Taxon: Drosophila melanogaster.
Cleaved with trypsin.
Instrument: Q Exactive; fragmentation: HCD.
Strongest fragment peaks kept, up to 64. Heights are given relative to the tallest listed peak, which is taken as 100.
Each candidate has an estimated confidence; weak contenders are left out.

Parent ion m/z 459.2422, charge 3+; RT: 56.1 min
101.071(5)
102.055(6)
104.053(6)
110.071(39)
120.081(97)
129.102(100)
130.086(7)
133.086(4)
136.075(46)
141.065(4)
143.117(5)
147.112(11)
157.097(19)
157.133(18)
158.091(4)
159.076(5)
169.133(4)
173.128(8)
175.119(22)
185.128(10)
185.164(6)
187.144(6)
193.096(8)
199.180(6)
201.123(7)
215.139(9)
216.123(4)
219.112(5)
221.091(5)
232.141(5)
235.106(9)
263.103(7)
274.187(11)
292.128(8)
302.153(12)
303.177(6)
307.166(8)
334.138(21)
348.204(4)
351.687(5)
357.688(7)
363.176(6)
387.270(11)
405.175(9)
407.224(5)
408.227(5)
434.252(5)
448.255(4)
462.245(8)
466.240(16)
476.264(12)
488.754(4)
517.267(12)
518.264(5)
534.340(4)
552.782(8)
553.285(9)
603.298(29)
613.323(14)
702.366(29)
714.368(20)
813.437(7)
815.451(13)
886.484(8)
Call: GVADFAIVHYAGR 0.99
Modifications: none | Share of listed intensity explained: 66% | Cleavages seen: 9 of 12 | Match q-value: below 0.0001 | Precursor neutral mass: 1374.705 Da | Order not fixed by the main ion series: G1-V2, A3-F5
Labelled peaks:
110.071: immonium H
120.081: immonium F
129.102: a2
136.075: immonium Y
157.097: b2
157.133: int AI-CO
158.091: y1-NH3
175.119: y1
185.128: int AI
219.112: int FA
232.141: y2
235.106: int YA
263.103: int DF
292.128: int YAG
302.153: y5(2+)
303.177: y3
334.138: int ADF
351.687: y6(2+)
405.175: int ADFA
408.227: y7(2+)
466.240: y4
603.298: y5
702.366: y6
815.451: y7
886.484: y8